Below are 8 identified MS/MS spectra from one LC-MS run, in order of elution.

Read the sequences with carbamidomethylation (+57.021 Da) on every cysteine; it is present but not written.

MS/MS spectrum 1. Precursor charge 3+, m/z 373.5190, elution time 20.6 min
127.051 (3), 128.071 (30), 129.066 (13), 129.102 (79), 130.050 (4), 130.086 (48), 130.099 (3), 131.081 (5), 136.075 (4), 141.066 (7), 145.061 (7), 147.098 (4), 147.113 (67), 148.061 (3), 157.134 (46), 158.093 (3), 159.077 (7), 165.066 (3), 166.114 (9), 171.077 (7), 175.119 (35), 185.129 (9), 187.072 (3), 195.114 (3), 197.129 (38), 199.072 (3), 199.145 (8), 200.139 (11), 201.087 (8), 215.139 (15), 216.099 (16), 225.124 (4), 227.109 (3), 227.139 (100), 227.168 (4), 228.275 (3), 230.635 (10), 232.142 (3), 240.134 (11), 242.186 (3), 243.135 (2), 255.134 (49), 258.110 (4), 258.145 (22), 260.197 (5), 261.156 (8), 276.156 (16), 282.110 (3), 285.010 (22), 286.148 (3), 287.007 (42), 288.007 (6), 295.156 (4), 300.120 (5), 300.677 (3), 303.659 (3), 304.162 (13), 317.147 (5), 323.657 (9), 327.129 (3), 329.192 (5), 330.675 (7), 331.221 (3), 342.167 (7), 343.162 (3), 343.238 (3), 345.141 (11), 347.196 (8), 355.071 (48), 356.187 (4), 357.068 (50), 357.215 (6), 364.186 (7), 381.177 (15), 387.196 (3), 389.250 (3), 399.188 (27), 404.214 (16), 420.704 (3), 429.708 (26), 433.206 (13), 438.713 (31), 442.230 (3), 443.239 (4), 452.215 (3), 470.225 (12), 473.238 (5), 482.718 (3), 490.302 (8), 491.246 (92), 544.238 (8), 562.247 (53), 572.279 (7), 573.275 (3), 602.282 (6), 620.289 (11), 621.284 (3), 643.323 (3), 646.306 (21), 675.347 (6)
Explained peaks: y1 175.119, y2 331.221, y2++ 166.114, y3++ 230.635, y4++ 295.156, y5++ 330.675, y7++ 438.713, b2 243.135, y1-NH3 158.093, y3-NH3 443.239, y4-NH3 572.279, y5-NH3 643.323, y7-H2O++ 429.708, b2-H2O 225.124, a2 215.139
Candidate peptides:
#1 ELESAEERR (90%)
Error: -1.1 ppm | Organism: Bombyx mori | Neutral mass: 1117.535 Da

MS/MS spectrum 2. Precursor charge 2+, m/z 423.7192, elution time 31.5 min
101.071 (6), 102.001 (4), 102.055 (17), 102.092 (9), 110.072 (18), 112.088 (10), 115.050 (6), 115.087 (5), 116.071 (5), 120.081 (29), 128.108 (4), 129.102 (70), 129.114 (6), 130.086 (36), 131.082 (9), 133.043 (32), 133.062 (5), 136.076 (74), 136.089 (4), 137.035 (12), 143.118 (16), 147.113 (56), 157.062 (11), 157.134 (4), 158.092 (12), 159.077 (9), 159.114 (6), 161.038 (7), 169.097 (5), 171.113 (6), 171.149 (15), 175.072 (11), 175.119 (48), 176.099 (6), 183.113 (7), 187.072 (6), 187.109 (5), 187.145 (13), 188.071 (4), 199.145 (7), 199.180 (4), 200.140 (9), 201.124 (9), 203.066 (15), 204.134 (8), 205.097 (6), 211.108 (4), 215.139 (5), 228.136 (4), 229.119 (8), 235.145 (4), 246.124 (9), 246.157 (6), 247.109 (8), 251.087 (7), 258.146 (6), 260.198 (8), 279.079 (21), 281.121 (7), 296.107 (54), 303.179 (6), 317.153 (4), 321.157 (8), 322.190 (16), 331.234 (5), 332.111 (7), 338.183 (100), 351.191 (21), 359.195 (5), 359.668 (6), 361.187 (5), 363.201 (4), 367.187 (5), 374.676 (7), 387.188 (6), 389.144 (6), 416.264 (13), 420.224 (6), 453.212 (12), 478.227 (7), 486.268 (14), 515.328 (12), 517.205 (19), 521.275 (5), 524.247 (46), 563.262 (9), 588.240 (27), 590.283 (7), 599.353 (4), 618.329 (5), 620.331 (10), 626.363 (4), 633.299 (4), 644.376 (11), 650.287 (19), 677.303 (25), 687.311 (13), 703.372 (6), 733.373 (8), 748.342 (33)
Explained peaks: y1 175.119, y2 303.179, y3 416.264, y4 515.328, y5 644.376, b2 203.066, b3 332.111, y1-NH3 158.092, y5-H2O 626.363, a2 175.072, Imm-Q 101.071, Imm-E 102.055, Imm-R-NH3 112.088, Imm-R 129.114
Candidate peptides:
#1 SDEVLQR (90%)
Error: -0.5 ppm | Organism: Bombyx mori | Neutral mass: 845.424 Da

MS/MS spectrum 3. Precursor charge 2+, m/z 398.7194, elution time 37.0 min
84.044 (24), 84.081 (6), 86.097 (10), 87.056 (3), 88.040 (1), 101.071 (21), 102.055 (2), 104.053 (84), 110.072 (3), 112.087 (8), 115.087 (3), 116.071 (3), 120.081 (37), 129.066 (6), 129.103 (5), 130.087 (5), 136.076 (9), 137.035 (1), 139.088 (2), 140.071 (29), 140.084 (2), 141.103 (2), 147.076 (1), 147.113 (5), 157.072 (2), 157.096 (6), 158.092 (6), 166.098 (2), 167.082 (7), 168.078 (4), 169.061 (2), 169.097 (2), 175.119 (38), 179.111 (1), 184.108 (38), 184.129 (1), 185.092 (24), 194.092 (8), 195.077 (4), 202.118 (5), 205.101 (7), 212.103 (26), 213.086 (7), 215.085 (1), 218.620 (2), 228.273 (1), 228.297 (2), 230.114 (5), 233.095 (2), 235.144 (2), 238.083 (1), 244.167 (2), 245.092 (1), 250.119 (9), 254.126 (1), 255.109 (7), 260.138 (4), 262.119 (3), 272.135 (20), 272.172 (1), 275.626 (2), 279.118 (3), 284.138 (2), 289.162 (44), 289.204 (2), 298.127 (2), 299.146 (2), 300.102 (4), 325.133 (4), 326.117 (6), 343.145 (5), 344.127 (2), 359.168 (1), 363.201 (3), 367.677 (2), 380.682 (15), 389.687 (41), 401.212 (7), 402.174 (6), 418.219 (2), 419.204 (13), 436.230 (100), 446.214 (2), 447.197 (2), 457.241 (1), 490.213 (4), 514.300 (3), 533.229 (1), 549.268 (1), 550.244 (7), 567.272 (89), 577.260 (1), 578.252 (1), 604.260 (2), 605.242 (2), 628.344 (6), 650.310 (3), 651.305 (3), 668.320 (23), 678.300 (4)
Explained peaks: y1 175.119, y3 401.212, y4 514.300, y5 628.344, y6++ 363.201, b2 169.097, y1-NH3 158.092, a2 141.103, Imm-E-H2O 84.044, Imm-L/I 86.097, Imm-N 87.056, Imm-E 102.055, Imm-R-NH3 112.087
Candidate peptides:
#1 APNLPER (90%)
Error: +0.4 ppm | Neutral mass: 795.424 Da

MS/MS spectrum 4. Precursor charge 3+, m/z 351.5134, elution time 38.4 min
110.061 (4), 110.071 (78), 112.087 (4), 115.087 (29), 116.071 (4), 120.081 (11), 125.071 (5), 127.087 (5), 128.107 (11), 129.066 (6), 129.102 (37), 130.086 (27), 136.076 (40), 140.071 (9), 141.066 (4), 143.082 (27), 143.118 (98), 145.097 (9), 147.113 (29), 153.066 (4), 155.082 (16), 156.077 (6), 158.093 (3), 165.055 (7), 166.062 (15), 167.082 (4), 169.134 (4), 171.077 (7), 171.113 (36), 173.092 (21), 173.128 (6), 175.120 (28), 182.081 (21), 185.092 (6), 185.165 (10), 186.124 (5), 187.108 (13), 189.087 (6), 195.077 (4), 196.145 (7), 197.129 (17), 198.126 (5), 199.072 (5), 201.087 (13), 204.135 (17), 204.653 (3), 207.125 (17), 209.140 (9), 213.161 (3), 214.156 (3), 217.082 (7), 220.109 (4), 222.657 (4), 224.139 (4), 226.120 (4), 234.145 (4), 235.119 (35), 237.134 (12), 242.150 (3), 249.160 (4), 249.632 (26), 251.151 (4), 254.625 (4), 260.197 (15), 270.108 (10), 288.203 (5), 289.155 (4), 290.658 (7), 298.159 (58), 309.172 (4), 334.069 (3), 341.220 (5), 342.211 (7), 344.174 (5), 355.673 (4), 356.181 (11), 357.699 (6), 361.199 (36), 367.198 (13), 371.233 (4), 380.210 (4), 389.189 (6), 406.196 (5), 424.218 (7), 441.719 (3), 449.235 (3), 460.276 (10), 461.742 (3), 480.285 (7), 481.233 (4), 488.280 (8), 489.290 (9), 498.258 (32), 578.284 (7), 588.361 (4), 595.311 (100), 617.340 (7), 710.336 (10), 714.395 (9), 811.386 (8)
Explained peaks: y1 175.120, y2 361.199, y3 498.258, y3++ 249.632, y4 595.311, y4++ 298.159, y5 710.336, y5++ 355.673, y6 811.386, y6++ 406.196, y7++ 441.719, b2 171.113, b3 242.150, y1-NH3 158.093, y2-NH3 344.174, y3-NH3 481.233, y4-NH3 578.284, b3-H2O 224.139, a2 143.118, a3 214.156, internal-AA-CO 115.087, internal-AA 143.082, internal-AT-CO 145.097, internal-AT-H2O 155.082, internal-AT 173.092, internal-TD-CO 189.087, internal-TD-H2O 199.072, internal-PH-CO 207.125, internal-TD 217.082, internal-PH 235.119, Imm-H 110.071, Imm-R-NH3 112.087
Candidate peptides:
#1 VAATDPHWR (99%)
Error: -1.5 ppm | Organism: Bombyx mori | Neutral mass: 1051.518 Da

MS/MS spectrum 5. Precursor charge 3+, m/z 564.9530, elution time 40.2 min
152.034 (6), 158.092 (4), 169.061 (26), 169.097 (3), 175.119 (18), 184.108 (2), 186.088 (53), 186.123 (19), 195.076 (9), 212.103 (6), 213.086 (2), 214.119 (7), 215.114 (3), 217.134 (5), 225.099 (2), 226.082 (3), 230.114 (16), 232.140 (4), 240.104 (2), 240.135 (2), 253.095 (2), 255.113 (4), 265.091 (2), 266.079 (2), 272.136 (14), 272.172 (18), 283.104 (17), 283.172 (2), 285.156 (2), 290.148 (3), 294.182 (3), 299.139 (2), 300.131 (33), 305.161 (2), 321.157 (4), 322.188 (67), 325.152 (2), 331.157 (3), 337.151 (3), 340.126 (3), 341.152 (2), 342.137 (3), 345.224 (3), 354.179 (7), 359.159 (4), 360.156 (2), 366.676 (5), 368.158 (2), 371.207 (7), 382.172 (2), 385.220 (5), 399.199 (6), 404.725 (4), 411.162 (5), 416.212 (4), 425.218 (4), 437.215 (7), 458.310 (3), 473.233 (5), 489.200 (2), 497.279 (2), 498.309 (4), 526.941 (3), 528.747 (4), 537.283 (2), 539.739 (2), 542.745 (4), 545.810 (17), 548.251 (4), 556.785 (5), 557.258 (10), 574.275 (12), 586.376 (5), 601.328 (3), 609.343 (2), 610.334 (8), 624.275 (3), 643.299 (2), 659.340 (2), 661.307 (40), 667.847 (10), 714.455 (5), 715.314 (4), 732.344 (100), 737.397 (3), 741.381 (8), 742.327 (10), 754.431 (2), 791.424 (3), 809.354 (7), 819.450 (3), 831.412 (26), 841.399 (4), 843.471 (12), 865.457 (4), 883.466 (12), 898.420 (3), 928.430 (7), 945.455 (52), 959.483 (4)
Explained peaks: y1 175.119, y2 272.172, y7++ 404.725, y9++ 497.279, y10++ 545.810, y11++ 610.334, y12++ 667.847, y13++ 741.381, y14+++ 526.941, b2 212.103, y1-NH3 158.092, y7-NH3 791.424, y11-H2O++ 601.328, y12-NH3++ 659.340, b2-NH3 195.076, a2 184.108
Candidate peptides:
#1 NPFDEPGKPGRPEPR (90%)
Error: -0.5 ppm | Organism: Bombyx mori | Neutral mass: 1691.837 Da

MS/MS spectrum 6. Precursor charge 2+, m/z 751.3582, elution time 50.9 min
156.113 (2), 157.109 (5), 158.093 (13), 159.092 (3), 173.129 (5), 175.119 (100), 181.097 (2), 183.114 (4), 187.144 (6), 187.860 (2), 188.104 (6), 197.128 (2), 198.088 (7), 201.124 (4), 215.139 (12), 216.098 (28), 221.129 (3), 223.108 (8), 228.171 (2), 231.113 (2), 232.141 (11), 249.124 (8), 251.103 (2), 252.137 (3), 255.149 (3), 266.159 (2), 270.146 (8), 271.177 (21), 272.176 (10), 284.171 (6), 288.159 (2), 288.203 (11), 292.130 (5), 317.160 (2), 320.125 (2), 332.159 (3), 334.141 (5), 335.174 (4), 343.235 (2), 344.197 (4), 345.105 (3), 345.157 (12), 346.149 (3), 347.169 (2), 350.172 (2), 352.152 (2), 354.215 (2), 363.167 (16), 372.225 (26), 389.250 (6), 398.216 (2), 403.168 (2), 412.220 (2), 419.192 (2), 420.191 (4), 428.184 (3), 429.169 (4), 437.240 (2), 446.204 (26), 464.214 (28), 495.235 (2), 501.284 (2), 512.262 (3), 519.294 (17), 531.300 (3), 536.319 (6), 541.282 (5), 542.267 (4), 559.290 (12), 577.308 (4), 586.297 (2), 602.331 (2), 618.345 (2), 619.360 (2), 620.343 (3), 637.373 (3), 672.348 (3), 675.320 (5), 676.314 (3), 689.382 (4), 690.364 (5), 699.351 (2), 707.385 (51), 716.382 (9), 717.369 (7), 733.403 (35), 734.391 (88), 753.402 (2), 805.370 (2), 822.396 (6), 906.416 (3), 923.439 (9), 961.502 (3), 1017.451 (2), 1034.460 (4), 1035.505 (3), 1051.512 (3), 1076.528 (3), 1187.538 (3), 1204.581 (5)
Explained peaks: y2 284.171, y3 398.216, y4 512.262, y5 675.320, y6 822.396, y7 923.439, y8 1051.512, b2 201.124, b3 288.159, y4-NH3 495.235, y6-NH3 805.370, y7-NH3 906.416, y8-NH3 1034.460, b2-H2O 183.114, b3-H2O 270.146, a2 173.129
Candidate peptides:
#1 LSSYQTFYNNHK (90%)
Error: +1.4 ppm | Organism: Bombyx mori | Neutral mass: 1500.702 Da

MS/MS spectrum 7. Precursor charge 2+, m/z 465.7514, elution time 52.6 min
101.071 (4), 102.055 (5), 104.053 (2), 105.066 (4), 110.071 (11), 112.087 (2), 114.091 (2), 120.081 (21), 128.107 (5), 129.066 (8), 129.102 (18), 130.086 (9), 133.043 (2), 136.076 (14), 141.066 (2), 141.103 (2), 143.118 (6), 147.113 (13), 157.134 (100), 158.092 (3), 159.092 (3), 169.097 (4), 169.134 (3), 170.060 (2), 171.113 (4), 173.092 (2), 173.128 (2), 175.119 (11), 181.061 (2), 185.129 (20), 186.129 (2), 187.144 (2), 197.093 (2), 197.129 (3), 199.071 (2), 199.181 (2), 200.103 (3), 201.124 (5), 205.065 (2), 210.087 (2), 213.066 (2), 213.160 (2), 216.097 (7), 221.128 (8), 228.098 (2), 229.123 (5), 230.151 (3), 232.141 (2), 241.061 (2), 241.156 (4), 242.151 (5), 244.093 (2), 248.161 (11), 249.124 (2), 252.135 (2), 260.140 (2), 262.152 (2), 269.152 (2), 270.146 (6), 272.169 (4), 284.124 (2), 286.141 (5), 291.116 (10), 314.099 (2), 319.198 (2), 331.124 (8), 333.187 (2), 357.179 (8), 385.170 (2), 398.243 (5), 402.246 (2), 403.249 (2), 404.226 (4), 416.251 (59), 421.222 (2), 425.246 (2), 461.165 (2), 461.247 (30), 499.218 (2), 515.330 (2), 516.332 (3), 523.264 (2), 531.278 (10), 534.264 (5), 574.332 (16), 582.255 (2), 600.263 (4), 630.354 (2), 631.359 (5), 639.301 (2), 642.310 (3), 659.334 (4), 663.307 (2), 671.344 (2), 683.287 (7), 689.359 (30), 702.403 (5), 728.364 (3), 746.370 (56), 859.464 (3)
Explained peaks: y1 175.119, y2 232.141, y3 333.187, y4 404.226, y5 461.247, y6 574.332, y7 689.359, y9 859.464, b2 129.066, b3 242.151, b4 357.179, y1-NH3 158.092, y7-H2O 671.344, a2 101.071, Imm-R-NH3 112.087
Candidate peptides:
#1 AGIDLGATGR (90%)
Error: -5.1 ppm | Organism: Bombyx mori | Neutral mass: 929.488 Da

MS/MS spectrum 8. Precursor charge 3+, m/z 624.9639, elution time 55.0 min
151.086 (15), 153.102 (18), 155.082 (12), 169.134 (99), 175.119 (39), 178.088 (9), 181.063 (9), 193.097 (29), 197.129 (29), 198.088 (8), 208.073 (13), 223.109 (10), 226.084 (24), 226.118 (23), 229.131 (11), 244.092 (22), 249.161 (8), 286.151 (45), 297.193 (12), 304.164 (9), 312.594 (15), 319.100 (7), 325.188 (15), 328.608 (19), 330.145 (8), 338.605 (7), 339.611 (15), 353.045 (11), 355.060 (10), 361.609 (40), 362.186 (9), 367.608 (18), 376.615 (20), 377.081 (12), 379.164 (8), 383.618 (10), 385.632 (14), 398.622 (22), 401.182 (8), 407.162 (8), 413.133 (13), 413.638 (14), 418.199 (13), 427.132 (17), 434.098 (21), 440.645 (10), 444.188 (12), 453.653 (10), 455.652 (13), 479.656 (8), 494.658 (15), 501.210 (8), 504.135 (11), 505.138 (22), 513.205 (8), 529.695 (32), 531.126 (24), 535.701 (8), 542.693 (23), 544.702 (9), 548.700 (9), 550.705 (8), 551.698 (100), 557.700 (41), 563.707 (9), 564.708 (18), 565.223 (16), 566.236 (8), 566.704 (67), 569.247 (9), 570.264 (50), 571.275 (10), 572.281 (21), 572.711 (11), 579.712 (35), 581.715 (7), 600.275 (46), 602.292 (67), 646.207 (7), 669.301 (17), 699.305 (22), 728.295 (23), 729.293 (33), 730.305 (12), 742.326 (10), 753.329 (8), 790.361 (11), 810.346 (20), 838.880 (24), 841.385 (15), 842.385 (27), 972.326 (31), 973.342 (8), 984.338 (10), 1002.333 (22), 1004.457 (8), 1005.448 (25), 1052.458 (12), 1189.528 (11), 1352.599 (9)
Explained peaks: y4 569.247, y6 753.329, y7 810.346, y9 1052.458, y10 1189.528, y11 1352.599, y14++ 790.361, y15++ 838.880, b2 197.129, a2 169.134
Candidate peptides:
#1 PVPGAVYHNQGPSCFDK (90%)
Error: +3.9 ppm | Organism: Bombyx mori | Neutral mass: 1871.870 Da

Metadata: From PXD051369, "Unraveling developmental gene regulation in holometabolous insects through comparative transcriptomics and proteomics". Organism of origin: Bombyx mori. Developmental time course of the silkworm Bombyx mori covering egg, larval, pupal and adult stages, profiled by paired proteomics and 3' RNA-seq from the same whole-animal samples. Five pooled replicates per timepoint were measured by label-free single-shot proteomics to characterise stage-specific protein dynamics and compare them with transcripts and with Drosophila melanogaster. Sample conditions: material: whole animal; time: egg, freshly laid (white); stage: egg. The digesting enzyme was trypsin. MS/MS on Orbitrap Exploris 480, fragmentation by HCD.